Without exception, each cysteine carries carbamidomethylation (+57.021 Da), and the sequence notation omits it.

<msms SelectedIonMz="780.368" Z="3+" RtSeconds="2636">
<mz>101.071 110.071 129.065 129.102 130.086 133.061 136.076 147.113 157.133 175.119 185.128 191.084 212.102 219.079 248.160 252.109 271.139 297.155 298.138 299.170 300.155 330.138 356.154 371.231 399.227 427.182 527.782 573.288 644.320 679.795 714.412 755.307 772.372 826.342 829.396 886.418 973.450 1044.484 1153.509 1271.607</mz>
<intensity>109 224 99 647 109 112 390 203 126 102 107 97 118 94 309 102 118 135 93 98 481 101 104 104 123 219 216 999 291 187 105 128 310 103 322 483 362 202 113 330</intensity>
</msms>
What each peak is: y1+ +K (147.113), y5+ (573.288), y6+ +A (644.320), y8+ +GA (772.372), y9+ +G (829.396), y10+ +G (886.418), y11+ +S (973.450), y12+ +A (1044.484), b2+ +LA (185.128), b3+ +N(+0.98) (300.155), b4+ +V (399.227), b16+ (1153.509), y1-H2O+ (129.102), y1-NH3+ (130.086), a2+ (157.133), GA-CO internal (101.071), GA internal (129.065), GAAA internal (271.139), GAAP internal (297.155), PAE internal (298.138), PSGGG internal (356.154)
Best match: LAN(+0.98)VPSGGGGGGGGGGAAASGGGAAPAEEK
Reliability: 0.90
Theoretical neutral mass: 2338.0785 Da | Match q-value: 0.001 | From protein: 60S acidic ribosomal protein P2 (D9Q98_003054, A0A9D4TUK1) | Protein positions: 62-91 | Taxon: Chlorella vulgaris | Observed mass: 2338.082 Da | Stretches of unproven order: L1-A2, P5-G16, G23-A24, P26-E29

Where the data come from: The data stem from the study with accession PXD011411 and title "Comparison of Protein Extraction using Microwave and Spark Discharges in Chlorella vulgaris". Taxon: Chlorella vulgaris. Conditions of this sample: material: whole cells; treatment: spark discharge; extract: pellet; time: directly processed. The sample was digested using trypsin. Data were collected with HCD fragmentation on Q Exactive.